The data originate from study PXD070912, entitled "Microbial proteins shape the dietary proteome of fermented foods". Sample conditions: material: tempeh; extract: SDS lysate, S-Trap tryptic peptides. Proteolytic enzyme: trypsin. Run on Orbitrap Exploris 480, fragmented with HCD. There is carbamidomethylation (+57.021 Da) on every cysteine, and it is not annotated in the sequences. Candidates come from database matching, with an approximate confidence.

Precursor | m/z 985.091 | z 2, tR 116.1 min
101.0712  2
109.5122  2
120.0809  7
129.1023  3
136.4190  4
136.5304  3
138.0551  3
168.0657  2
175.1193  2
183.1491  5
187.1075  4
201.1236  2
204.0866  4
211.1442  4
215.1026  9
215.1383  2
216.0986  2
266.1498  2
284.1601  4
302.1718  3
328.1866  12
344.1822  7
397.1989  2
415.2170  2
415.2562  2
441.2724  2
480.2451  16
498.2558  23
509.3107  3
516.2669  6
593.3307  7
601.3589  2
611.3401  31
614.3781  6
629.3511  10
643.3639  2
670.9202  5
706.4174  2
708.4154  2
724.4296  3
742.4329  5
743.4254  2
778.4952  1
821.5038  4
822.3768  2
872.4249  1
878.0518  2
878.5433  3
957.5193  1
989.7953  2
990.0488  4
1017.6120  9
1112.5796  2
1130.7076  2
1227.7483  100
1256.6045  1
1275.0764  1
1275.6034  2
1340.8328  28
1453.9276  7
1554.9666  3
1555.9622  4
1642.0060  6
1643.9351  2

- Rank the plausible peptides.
  DVISTIIPLPVIKELYR
Match confidence: 0.99

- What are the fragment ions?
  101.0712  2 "?"
109.5122  2 "?"
120.0809  7 "?"
129.1023  3 "?"
136.4190  4 "?"
136.5304  3 "?"
138.0551  3 "?"
168.0657  2 "?"
175.1193  2 "y1"
183.1491  5 "internal-IP-CO"
187.1075  4 "a2"
201.1236  2 "internal-IS"
204.0866  4 "?"
211.1442  4 "internal-IP"
215.1026  9 "b2"
215.1383  2 "internal-TI"
216.0986  2 "?"
266.1498  2 "?"
284.1601  4 "internal-IST-H2O"
302.1718  3 "internal-IST"
328.1866  12 "b3"
344.1822  7 "?"
397.1989  2 "?"
415.2170  2 "b4"
415.2562  2 "internal-ISTI"
441.2724  2 "?"
480.2451  16 "?"
498.2558  23 "b5-H2O"
509.3107  3 "y8 2+"
516.2669  6 "b5"
593.3307  7 "?"
601.3589  2 "a6"
611.3401  31 "b6-H2O"
614.3781  6 "y10 2+"
629.3511  10 "b6"
643.3639  2 "?"
670.9202  5 "y11 2+"
706.4174  2 "?"
708.4154  2 "y5"
724.4296  3 "b7-H2O"
742.4329  5 "b7"
743.4254  2 "?"
778.4952  1 "?"
821.5038  4 "?"
822.3768  2 "?"
872.4249  1 "?"
878.0518  2 "y15 2+"
878.5433  3 "?"
957.5193  1 "?"
989.7953  2 "?"
990.0488  4 "?"
1017.6120  9 "y8"
1112.5796  2 "?"
1130.7076  2 "y9"
1227.7483  100 "y10"
1256.6045  1 "?"
1275.0764  1 "?"
1275.6034  2 "?"
1340.8328  28 "y11"
1453.9276  7 "y12"
1554.9666  3 "y13"
1555.9622  4 "y13 M+1"
1642.0060  6 "y14"
1643.9351  2 "?"

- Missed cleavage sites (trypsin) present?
  1, namely after K13.

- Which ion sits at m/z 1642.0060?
  Assignment for m/z 1642.0060: y14, i.e. the last 14 residues (STIIPLPVIKELYR), charge 1+.

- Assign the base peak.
  It is y10 at m/z 1227.7483: the last 10 residues (PLPVIKELYR), charge 1+.